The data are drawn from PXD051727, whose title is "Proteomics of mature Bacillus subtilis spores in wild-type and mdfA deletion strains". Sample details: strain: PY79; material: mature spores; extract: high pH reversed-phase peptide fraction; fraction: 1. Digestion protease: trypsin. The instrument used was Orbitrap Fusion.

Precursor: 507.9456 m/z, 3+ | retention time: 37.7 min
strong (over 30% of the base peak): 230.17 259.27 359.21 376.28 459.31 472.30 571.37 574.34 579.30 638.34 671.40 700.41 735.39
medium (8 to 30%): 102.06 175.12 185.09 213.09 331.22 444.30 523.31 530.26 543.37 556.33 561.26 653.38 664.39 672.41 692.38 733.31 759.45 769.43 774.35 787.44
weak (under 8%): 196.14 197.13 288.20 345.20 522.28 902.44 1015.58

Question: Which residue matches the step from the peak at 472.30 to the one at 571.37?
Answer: Gap 99.07: valine (V), residue mass 99.07.

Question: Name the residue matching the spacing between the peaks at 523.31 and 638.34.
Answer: The residue matching the gap of 115.03 is aspartate (D), residue mass 115.03.

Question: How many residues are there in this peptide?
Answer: 9 residues long.

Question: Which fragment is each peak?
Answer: {"b2": 472.30, "b3": 571.37, "b4": 700.41, "y3-CH4SO": 574.34, "b1": 359.21, "y2-CH4SO": 459.31, "y1": 376.28, "y4": 735.39, "y3": 638.34, "y4-CH4SO": 671.40, "whole tag": 230.17, "y2": 523.31, "b5": 787.44, "a2": 444.30, "int. PD": 213.09, "b5-H2O": 769.43, "a5": 759.45, "a1": 331.22, "a3": 543.37, "int. SP": 185.09, "immonium E": 102.06}

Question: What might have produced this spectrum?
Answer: [TMT6plex]-EIVESPDM[Oxidation]K[TMT6plex] (confidence 99%)

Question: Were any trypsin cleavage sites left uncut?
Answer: No, none.